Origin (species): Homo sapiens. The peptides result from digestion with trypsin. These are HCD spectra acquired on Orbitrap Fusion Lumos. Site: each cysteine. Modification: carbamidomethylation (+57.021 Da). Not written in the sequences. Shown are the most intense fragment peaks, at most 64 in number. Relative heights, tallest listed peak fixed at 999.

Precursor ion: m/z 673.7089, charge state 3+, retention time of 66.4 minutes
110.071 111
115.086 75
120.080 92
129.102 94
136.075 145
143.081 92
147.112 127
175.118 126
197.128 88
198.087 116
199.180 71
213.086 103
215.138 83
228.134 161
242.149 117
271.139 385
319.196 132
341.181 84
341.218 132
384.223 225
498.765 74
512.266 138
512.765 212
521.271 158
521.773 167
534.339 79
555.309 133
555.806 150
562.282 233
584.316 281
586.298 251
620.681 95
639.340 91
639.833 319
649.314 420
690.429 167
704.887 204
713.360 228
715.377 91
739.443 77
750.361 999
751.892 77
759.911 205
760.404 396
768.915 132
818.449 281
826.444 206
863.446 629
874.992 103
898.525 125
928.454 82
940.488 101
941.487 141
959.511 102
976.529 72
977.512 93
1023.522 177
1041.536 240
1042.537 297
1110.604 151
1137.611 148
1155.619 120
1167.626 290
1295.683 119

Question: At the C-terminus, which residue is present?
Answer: Arginine (R)

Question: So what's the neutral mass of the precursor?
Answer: It comes to 2018.105 Da, via (m/z − 1.00728) × 3.

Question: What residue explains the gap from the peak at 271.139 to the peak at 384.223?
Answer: The match is leucine or isoleucine (L/I): gap 113.084, residue mass 113.084.

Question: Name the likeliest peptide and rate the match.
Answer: AAQLVQLQGPDAHGVFLVR (secure, 99%)

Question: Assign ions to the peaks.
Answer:
110.07	Imm-H
115.09	a2
120.08	Imm-F
143.08	b2
175.12	y1
271.14	b3
341.22	internal-QLV
384.22	b4
498.77	y9-NH3++
534.34	y4
555.81	y10++
584.32	y11++
639.34	y12-H2O++
639.83	y12-NH3++
690.43	y6
704.89	y13++
759.91	y14-H2O++
760.40	y14-NH3++
768.92	y14++
818.45	y15++
874.99	y16++
898.53	y8
1110.60	y10
1167.63	y11
1295.68	y12

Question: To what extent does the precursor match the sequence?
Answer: Calculated m/z: 673.7093; error: -0.6 ppm.

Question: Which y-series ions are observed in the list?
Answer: y1, y4, y6, y8, y10, y11, y12, y13, y14, y15 and y16.

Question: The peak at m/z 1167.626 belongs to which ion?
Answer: The signal at m/z 1167.626 is annotated y11: the last 11 residues (GPDAHGVFLVR), charge 1+.